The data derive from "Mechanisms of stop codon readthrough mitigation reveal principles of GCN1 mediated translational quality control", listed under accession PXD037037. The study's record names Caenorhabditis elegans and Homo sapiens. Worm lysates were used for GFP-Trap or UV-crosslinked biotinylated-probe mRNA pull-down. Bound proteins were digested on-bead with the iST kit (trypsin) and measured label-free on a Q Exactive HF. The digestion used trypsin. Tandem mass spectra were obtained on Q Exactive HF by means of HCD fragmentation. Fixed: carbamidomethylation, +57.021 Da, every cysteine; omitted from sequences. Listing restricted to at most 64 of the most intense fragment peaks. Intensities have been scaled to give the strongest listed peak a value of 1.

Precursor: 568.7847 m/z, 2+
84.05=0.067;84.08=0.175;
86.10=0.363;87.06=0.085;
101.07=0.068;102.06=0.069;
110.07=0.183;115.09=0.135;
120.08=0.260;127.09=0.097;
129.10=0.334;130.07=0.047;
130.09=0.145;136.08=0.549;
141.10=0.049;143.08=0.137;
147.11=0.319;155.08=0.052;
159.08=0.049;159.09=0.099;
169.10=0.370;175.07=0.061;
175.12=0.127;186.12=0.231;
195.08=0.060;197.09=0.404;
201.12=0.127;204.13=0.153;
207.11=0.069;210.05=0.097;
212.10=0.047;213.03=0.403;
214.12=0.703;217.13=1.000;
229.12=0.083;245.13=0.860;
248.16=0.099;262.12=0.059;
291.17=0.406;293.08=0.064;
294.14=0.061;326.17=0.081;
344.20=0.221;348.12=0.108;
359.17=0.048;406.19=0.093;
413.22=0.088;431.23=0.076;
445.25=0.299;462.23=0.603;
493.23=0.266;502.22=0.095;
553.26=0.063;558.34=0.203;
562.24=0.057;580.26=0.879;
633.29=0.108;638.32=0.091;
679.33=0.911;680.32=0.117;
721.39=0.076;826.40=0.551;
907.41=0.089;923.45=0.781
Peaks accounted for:
- y1+, 147.11
- y2+, 204.13
- y3+, 291.17
- y4+, 406.19
- y5+, 493.23
- y6+, 580.26
- y7+, 679.33
- y8+, 826.40
- y9+, 923.45
- y9++, 462.23
- b2+, 214.12
- y1-H2O+, 129.10
- y1-NH3+, 130.09
- y6-H2O+, 562.24
- b2-NH3+, 197.09
- b3-NH3+, 294.14
- a2+, 186.12
- internal SS, 175.07
- internal NP, 212.10
- internal PF-CO, 217.13
- internal PF, 245.13
- internal PFV, 344.20
- internal NPF, 359.17
- internal PFVS, 431.23
- internal PFVSSD, 633.29
- imm. K-NH3, 84.08
- imm. N, 87.06
- imm. F, 120.08
Peptide matches: {"VNPFVSSDSGK": 0.99}
Molecular formula: C49H77N13O18 | Mass error: +3.4 ppm | Backbone bonds with an ion: 9 of 10 | From protein: Large ribosomal subunit protein uL24 (rpl-26, Q19869) | Position in protein: 3-13 | Species: Caenorhabditis elegans | Neutral mass: 1135.555 Da